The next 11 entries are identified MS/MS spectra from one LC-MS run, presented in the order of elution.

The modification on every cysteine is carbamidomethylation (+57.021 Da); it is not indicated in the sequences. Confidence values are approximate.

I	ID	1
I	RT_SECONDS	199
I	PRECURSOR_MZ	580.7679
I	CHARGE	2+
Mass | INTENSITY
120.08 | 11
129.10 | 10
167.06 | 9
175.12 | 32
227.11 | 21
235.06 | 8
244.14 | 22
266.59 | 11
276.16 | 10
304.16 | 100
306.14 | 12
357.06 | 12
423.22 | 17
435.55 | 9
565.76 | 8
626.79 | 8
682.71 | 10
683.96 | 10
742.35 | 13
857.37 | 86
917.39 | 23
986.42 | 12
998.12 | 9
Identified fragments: 175.12 [y1], 304.16 [y2], 917.39 [y8], 244.14 [b2], 742.35 [b7], 857.37 [b8], 986.42 [b9], 227.11 [b2-NH3]
Putative peptide: SRPTQGDDER, highly likely
Elemental formula: C44H73N17O20 | Theoretical neutral mass: 1159.5218 Da | Bonds covered: 4 of 9

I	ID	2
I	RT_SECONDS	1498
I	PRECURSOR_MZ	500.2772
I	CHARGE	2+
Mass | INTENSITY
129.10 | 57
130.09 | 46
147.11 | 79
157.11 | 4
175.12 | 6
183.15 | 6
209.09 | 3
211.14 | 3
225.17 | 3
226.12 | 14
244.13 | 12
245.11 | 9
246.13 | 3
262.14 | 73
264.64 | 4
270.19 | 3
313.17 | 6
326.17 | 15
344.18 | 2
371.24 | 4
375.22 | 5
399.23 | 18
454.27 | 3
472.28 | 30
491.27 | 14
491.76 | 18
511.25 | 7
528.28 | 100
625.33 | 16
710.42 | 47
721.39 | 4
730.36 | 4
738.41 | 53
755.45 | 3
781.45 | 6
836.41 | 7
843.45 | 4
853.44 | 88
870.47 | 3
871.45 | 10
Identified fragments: 147.11 [y1], 262.14 [y2], 375.22 [y3], 472.28 [y4], 730.36 [y6], 843.45 [y7], 270.19 [b2], 399.23 [b3], 528.28 [b4], 264.64 [b4++], 625.33 [b5], 313.17 [b5++], 738.41 [b6], 853.44 [b7], 129.10 [y1-H2O], 130.09 [y1-NH3], 244.13 [y2-H2O], 245.11 [y2-NH3], 454.27 [y4-H2O], 511.25 [b4-NH3], 721.39 [b6-NH3], 836.41 [b7-NH3], 371.24 [a3], 710.42 [a6], 491.27 [prec-H2O++], 491.76 [prec-NH3++], 183.15 [int(PL-CO)], 211.14 [int(PL)], 326.17 [int(PLD)]
Putative peptide: RIEEPLDK, almost certain
Elemental formula: C43H74N12O15 | Theoretical neutral mass: 998.5397 Da | Bonds covered: 7 of 7

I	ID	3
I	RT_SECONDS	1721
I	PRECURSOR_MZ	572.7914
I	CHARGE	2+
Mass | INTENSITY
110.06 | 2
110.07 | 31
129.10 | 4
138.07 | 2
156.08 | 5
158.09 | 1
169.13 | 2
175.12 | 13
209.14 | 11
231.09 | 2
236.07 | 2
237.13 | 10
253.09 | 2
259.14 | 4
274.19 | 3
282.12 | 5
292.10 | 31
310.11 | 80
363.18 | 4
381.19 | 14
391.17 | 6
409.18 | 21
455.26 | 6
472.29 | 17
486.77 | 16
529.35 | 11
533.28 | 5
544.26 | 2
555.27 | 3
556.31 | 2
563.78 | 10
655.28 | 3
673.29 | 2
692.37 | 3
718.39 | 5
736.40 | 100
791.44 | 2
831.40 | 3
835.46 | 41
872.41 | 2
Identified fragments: 175.12 [y1], 472.29 [y4], 736.40 [y6], 835.46 [y7], 486.77 [y8++], 310.11 [b3], 409.18 [b4], 673.29 [b6], 158.09 [y1-NH3], 259.14 [y2-NH3], 455.26 [y4-NH3], 556.31 [y5-NH3], 718.39 [y6-H2O], 292.10 [b3-H2O], 391.17 [b4-H2O], 655.28 [b6-H2O], 282.12 [a3], 381.19 [a4], 563.78 [prec-H2O++], 209.14 [int(HV-CO)], 237.13 [int(HV)], 253.09 [int(DH)], 110.07 [immonium H]
Putative peptide: GDHVYTPVTR, almost certain
Elemental formula: C50H77N15O16 | Theoretical neutral mass: 1143.5673 Da | Bonds covered: 5 of 9

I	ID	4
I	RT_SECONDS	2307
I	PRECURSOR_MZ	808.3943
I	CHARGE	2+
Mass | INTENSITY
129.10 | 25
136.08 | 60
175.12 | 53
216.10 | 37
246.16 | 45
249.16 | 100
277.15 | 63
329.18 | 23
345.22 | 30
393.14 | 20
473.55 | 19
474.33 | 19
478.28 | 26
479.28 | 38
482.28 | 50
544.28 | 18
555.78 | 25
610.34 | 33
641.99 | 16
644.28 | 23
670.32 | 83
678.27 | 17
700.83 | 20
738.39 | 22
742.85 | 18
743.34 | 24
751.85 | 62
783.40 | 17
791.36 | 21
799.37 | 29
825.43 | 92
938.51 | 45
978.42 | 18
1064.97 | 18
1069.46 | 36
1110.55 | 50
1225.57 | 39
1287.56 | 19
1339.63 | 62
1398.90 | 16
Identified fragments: 175.12 [y1], 246.16 [y2], 345.22 [y3], 482.28 [y4], 610.34 [y5], 738.39 [y6], 825.43 [y7], 938.51 [y8], 1110.55 [y10], 555.78 [y10++], 1225.57 [y11], 1339.63 [y12], 670.32 [y12++], 751.85 [y13++], 277.15 [b2], 678.27 [b6], 791.36 [b7], 742.85 [y13-H2O++], 743.34 [y13-NH3++], 249.16 [a2], 393.14 [int(YND)], 136.08 [immonium Y]
Putative peptide: IYNDGDLSQQHVAR, almost certain
Elemental formula: C68H106N22O24 | Theoretical neutral mass: 1614.7750 Da | Bonds covered: 12 of 13
Looks chimeric with: SQIAFGHDDTPNSAR, charge 2, m/z 808.38; its peaks: 216.10 [b2], 329.18 [b3], 544.28 [y5], 1069.46 [y10], 1287.56 [y12]

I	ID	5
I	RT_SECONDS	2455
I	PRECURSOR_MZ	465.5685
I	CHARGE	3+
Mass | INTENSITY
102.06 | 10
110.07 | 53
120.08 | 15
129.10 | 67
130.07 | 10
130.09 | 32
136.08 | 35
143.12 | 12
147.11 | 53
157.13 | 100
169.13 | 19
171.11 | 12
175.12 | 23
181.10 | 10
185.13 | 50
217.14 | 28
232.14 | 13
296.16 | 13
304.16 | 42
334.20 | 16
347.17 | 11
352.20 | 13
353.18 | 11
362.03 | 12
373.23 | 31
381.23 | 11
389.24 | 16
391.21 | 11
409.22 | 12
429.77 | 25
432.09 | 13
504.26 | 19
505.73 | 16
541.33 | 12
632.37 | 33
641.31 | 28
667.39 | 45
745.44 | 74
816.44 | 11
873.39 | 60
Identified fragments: 175.12 [y1], 304.16 [y2], 873.39 [y7], 505.73 [y8++], 641.31 [y11++], 171.11 [b2], 143.12 [a2], 352.20 [int(TIH)], 409.22 [int(GTIH)], 102.06 [immonium E], 110.07 [immonium H]
Putative peptide: LGTIHPEVEDER, almost certain
Elemental formula: C59H95N17O22 | Theoretical neutral mass: 1393.6838 Da | Bonds covered: 6 of 11
Looks chimeric with: ALLKDLEK, charge 2, m/z 465.29; its peaks: 147.11 [y1], 185.13 [b2], 389.24 [y3], 504.26 [y4], 541.33 [b5], 745.44 [y6]

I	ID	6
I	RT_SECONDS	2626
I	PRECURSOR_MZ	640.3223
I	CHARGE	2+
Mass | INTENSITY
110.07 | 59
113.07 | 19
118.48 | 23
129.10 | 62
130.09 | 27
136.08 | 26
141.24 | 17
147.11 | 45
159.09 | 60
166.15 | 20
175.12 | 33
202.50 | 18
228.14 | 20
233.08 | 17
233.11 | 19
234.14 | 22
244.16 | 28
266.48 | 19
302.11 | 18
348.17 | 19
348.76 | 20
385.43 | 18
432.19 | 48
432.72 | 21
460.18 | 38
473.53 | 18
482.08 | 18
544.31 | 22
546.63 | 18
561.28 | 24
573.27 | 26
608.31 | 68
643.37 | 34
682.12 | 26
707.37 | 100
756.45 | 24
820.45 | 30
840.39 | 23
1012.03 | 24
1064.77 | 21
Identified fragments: 147.11 [y1], 608.31 [y5], 707.37 [y6], 820.45 [y7], 460.18 [b4], 573.27 [b5], 129.10 [y1-H2O], 130.09 [y1-NH3], 544.31 [y5-CH4SO], 643.37 [y6-CH4SO], 840.39 [b8-H2O], 432.19 [a4], 159.09 [immonium W]
Putative peptide: GTDWIVGEM[Oxidation]KK, highly likely
Elemental formula: C56H90N14O18S | Theoretical neutral mass: 1278.6278 Da | Bonds covered: 4 of 10

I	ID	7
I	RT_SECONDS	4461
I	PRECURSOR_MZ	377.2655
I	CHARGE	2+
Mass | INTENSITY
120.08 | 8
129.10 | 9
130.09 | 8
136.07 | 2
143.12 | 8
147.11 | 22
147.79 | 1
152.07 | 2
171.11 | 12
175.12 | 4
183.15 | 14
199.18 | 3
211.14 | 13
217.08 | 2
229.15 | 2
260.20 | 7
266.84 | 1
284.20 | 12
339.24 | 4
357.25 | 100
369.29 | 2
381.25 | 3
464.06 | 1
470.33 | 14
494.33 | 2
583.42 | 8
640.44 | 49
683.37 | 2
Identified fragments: 147.11 [y1], 260.20 [y2], 357.25 [y3], 470.33 [y4], 583.42 [y5], 640.44 [y6], 171.11 [b2], 284.20 [b3], 494.33 [b5], 129.10 [y1-H2O], 130.09 [y1-NH3], 339.24 [y3-H2O], 143.12 [a2], 183.15 [int(IP-CO)], 211.14 [int(IP)]
Putative peptide: LGLIPLK, almost certain
Elemental formula: C37H68N8O8 | Theoretical neutral mass: 752.5160 Da | Bonds covered: 6 of 6

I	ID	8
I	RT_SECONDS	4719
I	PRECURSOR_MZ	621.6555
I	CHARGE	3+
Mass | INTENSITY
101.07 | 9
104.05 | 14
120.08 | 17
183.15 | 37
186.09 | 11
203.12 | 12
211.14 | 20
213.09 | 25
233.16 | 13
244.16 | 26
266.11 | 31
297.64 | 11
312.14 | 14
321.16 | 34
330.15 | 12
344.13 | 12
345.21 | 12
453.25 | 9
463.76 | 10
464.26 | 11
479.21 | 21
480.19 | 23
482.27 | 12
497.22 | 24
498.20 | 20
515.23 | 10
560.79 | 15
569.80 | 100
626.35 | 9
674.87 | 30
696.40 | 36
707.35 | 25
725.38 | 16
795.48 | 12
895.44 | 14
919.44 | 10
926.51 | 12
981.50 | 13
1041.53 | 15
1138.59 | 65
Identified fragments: 244.16 [y2], 345.21 [y3], 482.27 [y4], 696.40 [y6], 795.48 [y7], 926.51 [y8], 463.76 [y8++], 1041.53 [y9], 1138.59 [y10], 569.80 [y10++], 626.35 [y11++], 674.87 [y12++], 725.38 [y13++], 186.09 [b2], 515.23 [b5], 464.26 [y4-H2O], 560.79 [y10-H2O++], 266.11 [b3-NH3], 497.22 [b5-H2O], 498.20 [b5-NH3], 707.35 [b7-H2O], 919.44 [b9-H2O], 101.07 [a1], 183.15 [int(PL-CO)], 211.14 [int(PL)], 213.09 [int(PD)], 312.14 [int(PMT-H2O)], 330.15 [int(PMT)], 344.13 [int(PDM)], 453.25 [int(TIHT)], 104.05 [immonium M]
Putative peptide: QGPMTPLPDMVTIHTPK, almost certain
Elemental formula: C82H135N21O24S2 | Theoretical neutral mass: 1861.9430 Da | Bonds covered: 12 of 16

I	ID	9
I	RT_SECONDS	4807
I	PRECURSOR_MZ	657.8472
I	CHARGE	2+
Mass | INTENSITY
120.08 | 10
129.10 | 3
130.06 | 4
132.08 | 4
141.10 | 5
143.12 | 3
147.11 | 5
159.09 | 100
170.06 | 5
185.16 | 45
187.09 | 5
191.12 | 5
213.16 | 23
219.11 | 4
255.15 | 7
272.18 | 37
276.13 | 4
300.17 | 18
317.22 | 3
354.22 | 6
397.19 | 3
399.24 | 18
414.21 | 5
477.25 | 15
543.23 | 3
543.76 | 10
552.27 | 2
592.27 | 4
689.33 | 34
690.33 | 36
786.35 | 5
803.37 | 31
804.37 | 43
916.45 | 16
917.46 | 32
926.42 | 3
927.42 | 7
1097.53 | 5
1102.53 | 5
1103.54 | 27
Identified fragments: 147.11 [y1], 317.22 [y3], 477.25 [y4], 592.27 [y5], 689.33 [y6], 803.37 [y7], 916.45 [y8], 1102.53 [y9], 213.16 [b2], 399.24 [b3], 129.10 [y1-H2O], 185.16 [a2], 272.18 [int(LW-CO)], 300.17 [int(LW)], 414.21 [int(WIN)], 159.09 [immonium W]
Putative peptide: VLWINPDCGLK, almost certain
Elemental formula: C60H95N15O16S | Theoretical neutral mass: 1313.6802 Da | Bonds covered: 8 of 10

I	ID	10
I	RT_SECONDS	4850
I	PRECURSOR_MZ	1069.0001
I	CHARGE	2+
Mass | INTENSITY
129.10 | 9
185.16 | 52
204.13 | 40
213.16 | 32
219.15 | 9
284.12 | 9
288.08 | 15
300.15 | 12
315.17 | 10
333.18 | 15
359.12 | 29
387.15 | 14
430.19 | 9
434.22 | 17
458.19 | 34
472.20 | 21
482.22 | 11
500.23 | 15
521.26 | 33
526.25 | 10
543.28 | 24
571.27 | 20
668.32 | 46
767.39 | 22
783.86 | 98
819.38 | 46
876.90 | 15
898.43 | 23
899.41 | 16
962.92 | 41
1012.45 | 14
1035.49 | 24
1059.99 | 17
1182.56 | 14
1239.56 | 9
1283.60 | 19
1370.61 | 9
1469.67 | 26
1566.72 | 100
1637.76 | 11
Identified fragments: 204.13 [y2], 333.18 [y3], 434.22 [y4], 521.26 [y5], 767.39 [y7], 898.43 [y8], 1035.49 [y9], 1182.56 [y10], 1283.60 [y11], 1566.72 [y14], 783.86 [y14++], 1637.76 [y15], 819.38 [y15++], 876.90 [y16++], 962.92 [y18++], 1012.45 [y19++], 213.16 [b2], 500.23 [b5], 571.27 [b6], 668.32 [b7], 1239.56 [b12], 1370.61 [b13], 1469.67 [b14], 129.10 [y1-H2O], 315.17 [y3-H2O], 482.22 [b5-H2O], 185.16 [a2], 543.28 [a6], 1059.99 [prec-H2O++], 284.12 [int(DAP)], 288.08 [int(GDD)], 359.12 [int(GDDA)], 387.15 [int(VGDD)]
Putative peptide: IVGDDAPGETFHMVFSTEGK, almost certain
Elemental formula: C94H141N23O32S | Theoretical neutral mass: 2135.9834 Da | Bonds covered: 16 of 19

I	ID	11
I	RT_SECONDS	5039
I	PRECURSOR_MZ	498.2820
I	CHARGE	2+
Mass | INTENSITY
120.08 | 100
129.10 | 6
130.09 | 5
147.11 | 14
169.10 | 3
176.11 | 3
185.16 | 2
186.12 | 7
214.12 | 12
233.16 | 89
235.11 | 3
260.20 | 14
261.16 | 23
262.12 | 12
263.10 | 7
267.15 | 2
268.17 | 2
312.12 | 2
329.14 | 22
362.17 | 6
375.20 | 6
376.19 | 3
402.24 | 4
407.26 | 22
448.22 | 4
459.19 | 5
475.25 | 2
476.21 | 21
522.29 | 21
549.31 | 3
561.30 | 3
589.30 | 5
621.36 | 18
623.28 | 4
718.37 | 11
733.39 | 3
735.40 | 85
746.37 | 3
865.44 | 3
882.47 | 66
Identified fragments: 147.11 [y1], 260.20 [y2], 407.26 [y3], 522.29 [y4], 621.36 [y5], 735.40 [y6], 882.47 [y7], 261.16 [b2], 375.20 [b3], 589.30 [b5], 129.10 [y1-H2O], 130.09 [y1-NH3], 718.37 [y6-NH3], 865.44 [y7-NH3], 233.16 [a2], 561.30 [a5], 186.12 [int(NV-CO)], 214.12 [int(NV)], 235.11 [int(DF-CO)], 262.12 [int(FN)], 263.10 [int(DF)], 329.14 [int(NVD)], 362.17 [int(VDF)], 376.19 [int(DFL)], 476.21 [int(FNVD)], 120.08 [immonium F]
Putative peptide: IFNVDFLK, almost certain
Elemental formula: C49H74N10O12 | Theoretical neutral mass: 994.5488 Da | Bonds covered: 7 of 7

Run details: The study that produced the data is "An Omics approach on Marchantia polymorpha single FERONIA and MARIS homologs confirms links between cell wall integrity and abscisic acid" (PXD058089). The sample originates from Marchantia polymorpha. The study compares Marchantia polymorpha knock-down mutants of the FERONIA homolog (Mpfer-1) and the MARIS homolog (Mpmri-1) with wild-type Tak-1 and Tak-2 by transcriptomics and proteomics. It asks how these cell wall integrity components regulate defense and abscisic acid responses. Recorded for this sample: run type: fraction series; material: thallus with rhizoids; pooled conditions: Tak-1, Tak-2, Mpfer-1, Mpmri-1; extract: strong cation exchange fractionation; fraction: SCX fraction 8. Proteolysis was carried out with trypsin. Mass spectrometer: Q Exactive Plus. Fragmentation method: HCD.